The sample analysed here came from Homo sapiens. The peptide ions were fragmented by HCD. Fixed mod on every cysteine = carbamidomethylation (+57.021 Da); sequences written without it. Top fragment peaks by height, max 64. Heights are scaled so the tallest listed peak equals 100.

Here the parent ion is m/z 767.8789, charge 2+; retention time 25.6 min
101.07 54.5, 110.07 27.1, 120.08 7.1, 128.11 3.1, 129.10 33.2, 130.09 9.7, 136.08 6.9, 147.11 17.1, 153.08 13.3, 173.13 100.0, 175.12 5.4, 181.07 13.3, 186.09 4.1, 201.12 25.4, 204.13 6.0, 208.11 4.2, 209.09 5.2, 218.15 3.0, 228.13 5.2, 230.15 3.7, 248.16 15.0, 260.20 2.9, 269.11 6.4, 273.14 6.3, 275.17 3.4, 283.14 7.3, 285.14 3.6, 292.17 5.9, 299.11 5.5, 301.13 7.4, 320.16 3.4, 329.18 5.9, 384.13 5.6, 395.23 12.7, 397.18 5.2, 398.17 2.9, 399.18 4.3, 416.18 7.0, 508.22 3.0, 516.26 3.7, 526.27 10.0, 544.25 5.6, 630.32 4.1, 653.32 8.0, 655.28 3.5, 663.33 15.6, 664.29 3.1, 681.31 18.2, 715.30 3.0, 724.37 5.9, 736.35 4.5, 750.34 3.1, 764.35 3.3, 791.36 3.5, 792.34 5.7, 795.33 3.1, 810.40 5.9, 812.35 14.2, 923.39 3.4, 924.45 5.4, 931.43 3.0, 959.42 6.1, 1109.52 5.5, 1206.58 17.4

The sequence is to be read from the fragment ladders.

The precursor, m/z 767.8789 with charge state 2+, has neutral mass 1533.743 Da.

y series, read from the C-terminus, starting from water plus a proton (19.018):
y1 147.11: +128.09 = K
y2 248.16: +101.05 = T
y3 395.23: +147.07 = F
y4 526.27: +131.04 = M
y5 663.33: +137.06 = H
y6 810.40: +147.07 = F
y7 924.45: +114.05 = N
y9 1109.52: +185.07 = a gap consistent with A + N, or G + Q
y10 1206.58: +97.06 = P
MH+ - last y ion: 328.17 = unidentified residues

b series, read from the N-terminus, starting from a proton (1.007):
b2 201.12: +200.11 = a gap consistent with L/I + S, or T + V
b3 329.18: +128.06 = Q

Partial sequence: [200.11 Da]QP[185.07 Da]NFHMFTK.

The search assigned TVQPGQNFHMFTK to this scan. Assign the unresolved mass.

TV accounts for the 200.11 gap (calc. 200.116).
GQ accounts for the 185.07 gap (calc. 185.080).
Total: 1533.740 Da calculated, 1533.743 Da from the precursor.

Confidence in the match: near certain, 99%
Marked peaks: 147.11 y1 | 248.16 y2 | 395.23 y3 | 526.27 y4 | 663.33 y5 | 810.40 y6 | 924.45 y7 | 1109.52 y9 | 1206.58 y10 | 201.12 b2 | 329.18 b3 | 129.10 y1-H2O | 130.09 y1-NH3 | 230.15 y2-H2O | 173.13 a2 | 186.09 internal GQ | 228.13 internal VQ | 269.11 internal HM | 283.14 internal QPG | 285.14 internal FH | 397.18 internal PGQN | 399.18 internal NFH | 416.18 internal FHM | 544.25 internal PGQNF | 681.31 internal PGQNFH | 101.07 imm. Q | 110.07 imm. H | 120.08 imm. F